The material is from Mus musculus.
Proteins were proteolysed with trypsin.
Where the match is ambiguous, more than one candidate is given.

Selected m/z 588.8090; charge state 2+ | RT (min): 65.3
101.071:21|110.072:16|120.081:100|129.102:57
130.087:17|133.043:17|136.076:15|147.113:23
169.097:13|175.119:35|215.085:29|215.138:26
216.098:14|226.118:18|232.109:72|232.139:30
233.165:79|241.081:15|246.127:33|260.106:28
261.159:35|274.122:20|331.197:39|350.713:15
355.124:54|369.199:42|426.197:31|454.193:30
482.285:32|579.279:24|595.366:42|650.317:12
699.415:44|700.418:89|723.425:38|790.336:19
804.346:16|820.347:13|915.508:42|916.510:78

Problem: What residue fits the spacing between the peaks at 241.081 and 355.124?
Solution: The residue matching the gap of 114.043 is asparagine (N), residue mass 114.043.

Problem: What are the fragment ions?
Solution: 175.119 [y1+] | 232.139 [y2+] | 369.199 [y3+] | 482.285 [y4+] | 595.366 [y5+] | 723.425 [y6+] | 241.081 [b2+] | 355.124 [b3+] | 454.193 [b4+] | 426.197 [a4+] | 101.071 [Imm-Q] | 110.072 [Imm-H]

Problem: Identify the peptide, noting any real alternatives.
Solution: [-17.0265]-QENVQLLHGR - 99%